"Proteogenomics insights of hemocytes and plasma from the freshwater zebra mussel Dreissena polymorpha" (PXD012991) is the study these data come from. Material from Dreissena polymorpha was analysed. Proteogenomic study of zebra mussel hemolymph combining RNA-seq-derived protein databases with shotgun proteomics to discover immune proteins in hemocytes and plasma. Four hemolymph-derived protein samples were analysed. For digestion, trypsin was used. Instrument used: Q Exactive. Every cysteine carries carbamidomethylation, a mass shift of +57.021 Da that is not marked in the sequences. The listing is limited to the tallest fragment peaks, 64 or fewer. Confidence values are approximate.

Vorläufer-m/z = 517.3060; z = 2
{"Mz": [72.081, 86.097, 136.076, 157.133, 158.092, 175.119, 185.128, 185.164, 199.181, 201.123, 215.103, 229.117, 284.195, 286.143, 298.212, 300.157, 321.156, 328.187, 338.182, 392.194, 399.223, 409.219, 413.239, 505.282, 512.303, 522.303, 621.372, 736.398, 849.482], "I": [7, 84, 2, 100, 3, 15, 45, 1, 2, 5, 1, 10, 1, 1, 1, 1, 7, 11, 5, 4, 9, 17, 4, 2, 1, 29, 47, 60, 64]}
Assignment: AIIDVLAYR
Match confidence: 0.99
PTMs: none
Molecular formula: C48H80N12O13
Bond coverage: 7 of 8
Source protein: Annexin (DPMN_025094, A0A9D4LQG7)
Location: 280-288
Residues the ladder does not order: A1-I2
Explained peaks:
  72.081 imm V
  86.097 imm L/I
  136.076 imm Y
  157.133 a2
  158.092 y1-NH3
  175.119 y1
  185.128 b2
  201.123 internal ID-CO
  215.103 internal DV
  229.117 internal ID
  284.195 internal VLA
  298.212 b3
  321.156 y2-NH3
  328.187 internal IDV
  338.182 y2
  392.194 y3-NH3
  399.223 internal DVLA
  409.219 y3
  413.239 b4
  505.282 y4-NH3
  512.303 b5
  522.303 y4
  621.372 y5
  736.398 y6
  849.482 y7